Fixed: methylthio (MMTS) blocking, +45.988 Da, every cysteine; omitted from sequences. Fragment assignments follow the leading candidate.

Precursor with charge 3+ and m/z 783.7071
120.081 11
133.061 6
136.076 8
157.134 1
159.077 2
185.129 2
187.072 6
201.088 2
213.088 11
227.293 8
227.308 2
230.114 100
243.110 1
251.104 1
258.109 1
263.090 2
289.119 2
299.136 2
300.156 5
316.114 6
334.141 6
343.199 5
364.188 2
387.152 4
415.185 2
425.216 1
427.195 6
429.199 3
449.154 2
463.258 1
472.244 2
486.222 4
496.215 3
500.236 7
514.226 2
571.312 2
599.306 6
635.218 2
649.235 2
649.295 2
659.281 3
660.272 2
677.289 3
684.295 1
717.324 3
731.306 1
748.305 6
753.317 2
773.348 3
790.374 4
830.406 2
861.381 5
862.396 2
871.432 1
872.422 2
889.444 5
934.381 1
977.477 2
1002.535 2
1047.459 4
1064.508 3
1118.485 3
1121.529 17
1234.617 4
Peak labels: 133.061 -> y(1) | 136.076 -> imm(Y) | 157.134 -> a(2) | 159.077 -> int AD-CO | 185.129 -> b(2) | 187.072 -> int AD | 201.088 -> int EA | 213.088 -> y(2)-NH3 | 230.114 -> y(2) | 243.110 -> int NQ | 251.104 -> int SY | 258.109 -> int GEA | 263.090 -> int CI | 299.136 -> int PSN | 300.156 -> b(3) | 316.114 -> int ADE | 343.199 -> y(3) | 364.188 -> int SYL | 387.152 -> int ADEA | 415.185 -> int DEAV | 427.195 -> int PSNQ | 429.199 -> b(4) | 449.154 -> int EAVC | 463.258 -> int SYLV | 472.244 -> a(5) | 500.236 -> b(5) | 514.226 -> int PSNQS | 571.312 -> a(6) | 599.306 -> b(6) | 677.289 -> int PSNQSY | 748.305 -> b(7) | 861.381 -> b(8) | 1047.459 -> b(10) | 1118.485 -> b(11)
Proposed sequence: LADEAVCIGEAPSNQSYLVIPN, 0.99
Mods: only the fixed ones; Theoretical neutral mass: 2348.1028 Da; Mass error: -1.4 ppm; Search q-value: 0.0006; Observed mass: 2348.099 Da; Cleavage: one end was not made by the enzyme; Order not fixed by the main ion series: L1-A2, G9-E10, P12-V19

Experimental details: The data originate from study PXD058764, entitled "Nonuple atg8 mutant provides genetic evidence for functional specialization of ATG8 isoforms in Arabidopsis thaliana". Species of origin: Arabidopsis thaliana. Digested with trypsin. For these measurements the instrument was Orbitrap Exploris 480 and fragmentation was done by HCD.